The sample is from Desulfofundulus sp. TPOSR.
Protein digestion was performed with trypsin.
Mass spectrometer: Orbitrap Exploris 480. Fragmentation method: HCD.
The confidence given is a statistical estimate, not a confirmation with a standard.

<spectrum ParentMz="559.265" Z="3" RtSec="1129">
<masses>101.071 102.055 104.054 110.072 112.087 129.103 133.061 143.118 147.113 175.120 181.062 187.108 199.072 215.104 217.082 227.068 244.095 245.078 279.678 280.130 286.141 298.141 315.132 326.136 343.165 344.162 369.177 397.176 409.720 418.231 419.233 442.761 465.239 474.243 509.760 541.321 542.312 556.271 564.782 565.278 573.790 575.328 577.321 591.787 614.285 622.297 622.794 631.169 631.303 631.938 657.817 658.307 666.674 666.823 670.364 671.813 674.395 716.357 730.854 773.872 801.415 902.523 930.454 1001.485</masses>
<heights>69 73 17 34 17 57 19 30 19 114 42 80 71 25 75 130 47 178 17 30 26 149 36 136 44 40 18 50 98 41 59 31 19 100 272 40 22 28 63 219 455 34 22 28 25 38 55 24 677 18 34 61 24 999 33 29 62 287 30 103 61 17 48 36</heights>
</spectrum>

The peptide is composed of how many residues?
Length: 14 residues.

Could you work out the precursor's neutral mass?
Take the m/z, subtract 1.00728, multiply what remains by 3, and you get 1674.773 Da.

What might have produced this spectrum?
1. EDVADQAEMENIRR [0.99]

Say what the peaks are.
| m/z | ion |
|---|---|
| 101.071 | immonium Q |
| 102.055 | a1 |
| 104.054 | immonium M |
| 112.087 | immonium R-NH3 |
| 175.120 | y1 |
| 187.108 | internal-DV-CO |
| 215.104 | internal-DV |
| 217.082 | a2 |
| 227.068 | b2-H2O |
| 244.095 | internal-DQ |
| 245.078 | b2 |
| 279.678 | y4 2+ |
| 286.141 | internal-DVA |
| 315.132 | internal-ADQ |
| 326.136 | b3-H2O |
| 397.176 | b4-H2O |
| 409.720 | y6 2+ |
| 465.239 | y7-H2O 2+ |
| 474.243 | y7 2+ |
| 509.760 | y8 2+ |
| 541.321 | y4-NH3 |
| 564.782 | y9-H2O 2+ |
| 565.278 | y9-NH3 2+ |
| 573.790 | y9 2+ |
| 622.297 | y10-H2O 2+ |
| 622.794 | y10-NH3 2+ |
| 631.303 | y10 2+ |
| 657.817 | y11-H2O 2+ |
| 658.307 | y11-NH3 2+ |
| 666.823 | y11 2+ |
| 670.364 | y5-NH3 |
| 716.357 | y12 2+ |
| 773.872 | y13 2+ |
| 801.415 | y6-NH3 |
| 930.454 | y7-NH3 |
| 1001.485 | y8-NH3 |

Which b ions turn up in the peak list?
b2.

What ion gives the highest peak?
That's y11 2+ at m/z 666.823, in other words the last 11 residues (ADQAEMENIRR), charge 2+.

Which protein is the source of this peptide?
Chemotaxis protein MotB (SAMN02745219_02753, A0A1M6K0Y9, Desulfofundulus thermosubterraneus), residues 99 to 112.

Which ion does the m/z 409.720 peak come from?
m/z 409.720 = y6 2+; the last 6 residues (MENIRR), charge 2+.